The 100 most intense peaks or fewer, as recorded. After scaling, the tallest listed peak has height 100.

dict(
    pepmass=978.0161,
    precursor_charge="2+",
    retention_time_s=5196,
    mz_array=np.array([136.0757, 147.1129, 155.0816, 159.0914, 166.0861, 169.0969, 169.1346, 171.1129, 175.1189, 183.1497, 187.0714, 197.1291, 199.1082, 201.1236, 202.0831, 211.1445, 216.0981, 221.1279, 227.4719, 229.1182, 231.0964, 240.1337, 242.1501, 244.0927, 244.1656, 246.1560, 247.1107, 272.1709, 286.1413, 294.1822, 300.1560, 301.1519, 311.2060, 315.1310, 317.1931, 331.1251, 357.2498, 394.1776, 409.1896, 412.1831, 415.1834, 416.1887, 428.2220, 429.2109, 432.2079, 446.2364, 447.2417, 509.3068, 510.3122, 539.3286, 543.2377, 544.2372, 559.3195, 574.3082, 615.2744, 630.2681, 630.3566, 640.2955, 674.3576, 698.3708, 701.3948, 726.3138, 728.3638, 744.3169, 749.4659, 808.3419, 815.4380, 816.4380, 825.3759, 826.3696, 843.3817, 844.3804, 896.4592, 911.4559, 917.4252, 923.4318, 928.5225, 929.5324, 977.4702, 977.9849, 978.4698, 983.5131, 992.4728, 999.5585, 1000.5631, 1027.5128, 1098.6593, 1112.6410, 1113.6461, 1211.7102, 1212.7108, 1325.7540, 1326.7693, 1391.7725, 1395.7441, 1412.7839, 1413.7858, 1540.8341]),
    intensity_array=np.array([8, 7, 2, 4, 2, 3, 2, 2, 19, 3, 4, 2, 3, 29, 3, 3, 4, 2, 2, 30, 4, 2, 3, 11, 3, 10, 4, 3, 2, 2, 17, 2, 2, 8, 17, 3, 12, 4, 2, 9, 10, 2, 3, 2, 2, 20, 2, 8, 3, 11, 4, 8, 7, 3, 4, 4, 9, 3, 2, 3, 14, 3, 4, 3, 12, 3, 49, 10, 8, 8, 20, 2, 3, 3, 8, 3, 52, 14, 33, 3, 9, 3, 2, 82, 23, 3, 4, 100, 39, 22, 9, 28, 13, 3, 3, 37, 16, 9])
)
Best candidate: DLADQSNVLALNAAIEAAR
Confidence: secure, 99%
Calculated monoisotopic mass: 1954.0120 Da | Error: +2.9 ppm | Explained intensity: 74% | Taxon: Myxococcus xanthus | Observed mass: 1954.018 Da | Residues whose order the peaks leave open: D1-L2
Peak identities:
y1	175.1189
y2	246.1560
y3	317.1931
y4	446.2364
y5	559.3195
y6	630.3566
y7	701.3948
y8	815.4380
y9	928.5225
y10	999.5585
y11	1112.6410
y12	1211.7102
y13	1325.7540
y14	1412.7839
y15	1540.8341
b2	229.1182
b3	300.1560
b4	415.1834
b5	543.2377
b6	630.2681
b7	744.3169
b8	843.3817
b10	1027.5128
y4-18	428.2220
y4-17	429.2109
b8-18	825.3759
a2	201.1236
internal-AD	187.0714
internal-SN	202.0831
internal-QS	216.0981
internal-DQ	244.0927
internal-SNV	301.1519
internal-ADQ	315.1310
internal-DQS	331.1251
b4 iso1	416.1887
y4 iso1	447.2417
y8 iso1	816.4380
b8 iso1	844.3804
y9 iso1	929.5324
y10 iso1	1000.5631
y11 iso1	1113.6461
y12 iso1	1212.7108
y14 iso1	1413.7858

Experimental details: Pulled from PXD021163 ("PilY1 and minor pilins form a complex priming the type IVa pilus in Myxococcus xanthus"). Species sampled: Myxococcus xanthus DK 1622. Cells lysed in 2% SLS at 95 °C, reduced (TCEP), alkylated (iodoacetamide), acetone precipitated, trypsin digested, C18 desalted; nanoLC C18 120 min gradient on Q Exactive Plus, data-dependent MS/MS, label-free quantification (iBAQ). Sample details: strain: DK1622 derivative. Digest: trypsin.